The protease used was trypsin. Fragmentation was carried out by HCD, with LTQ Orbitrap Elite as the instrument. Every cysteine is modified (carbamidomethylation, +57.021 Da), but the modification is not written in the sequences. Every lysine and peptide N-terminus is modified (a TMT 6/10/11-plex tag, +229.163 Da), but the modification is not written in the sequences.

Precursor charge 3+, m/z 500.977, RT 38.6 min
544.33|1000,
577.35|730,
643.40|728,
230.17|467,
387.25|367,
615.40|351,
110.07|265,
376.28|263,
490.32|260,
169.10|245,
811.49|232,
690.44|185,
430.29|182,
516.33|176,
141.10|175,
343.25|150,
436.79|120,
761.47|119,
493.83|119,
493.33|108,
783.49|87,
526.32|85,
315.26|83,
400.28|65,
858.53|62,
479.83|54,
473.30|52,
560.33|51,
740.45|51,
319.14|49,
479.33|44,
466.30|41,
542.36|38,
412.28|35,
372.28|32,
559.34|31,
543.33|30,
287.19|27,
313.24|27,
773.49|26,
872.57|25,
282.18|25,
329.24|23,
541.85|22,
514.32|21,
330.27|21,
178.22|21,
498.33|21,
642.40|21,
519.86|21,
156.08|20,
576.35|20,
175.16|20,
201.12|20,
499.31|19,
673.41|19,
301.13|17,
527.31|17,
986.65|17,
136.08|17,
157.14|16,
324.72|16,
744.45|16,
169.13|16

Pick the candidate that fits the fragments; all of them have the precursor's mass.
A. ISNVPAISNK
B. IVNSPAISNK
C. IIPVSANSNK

ISNVPAISNK, labeled A. Matched ions (b and y): 12 for A, 10 for B and 4 for C.

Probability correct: 99%
Peaks accounted for: 544.33 (b3), 577.35 (y3), 643.40 (b4), 230.17 (tag ion), 615.40 (a4), 376.28 (y1), 490.32 (y2), 169.10 (int PA), 811.49 (b6), 690.44 (y4), 430.29 (b2), 516.33 (a3), 141.10 (int PA-CO), 343.25 (b1), 761.47 (y5), 783.49 (a6), 526.32 (b3-H2O), 315.26 (a1), 858.53 (y6), 473.30 (y2-NH3), 560.33 (y3-NH3), 740.45 (b5), 412.28 (b2-H2O), 559.34 (y3-H2O), 282.18 (int PAI), 201.12 (int IS), 673.41 (y4-NH3), 527.31 (y8-H2O(2+)), 744.45 (y5-NH3)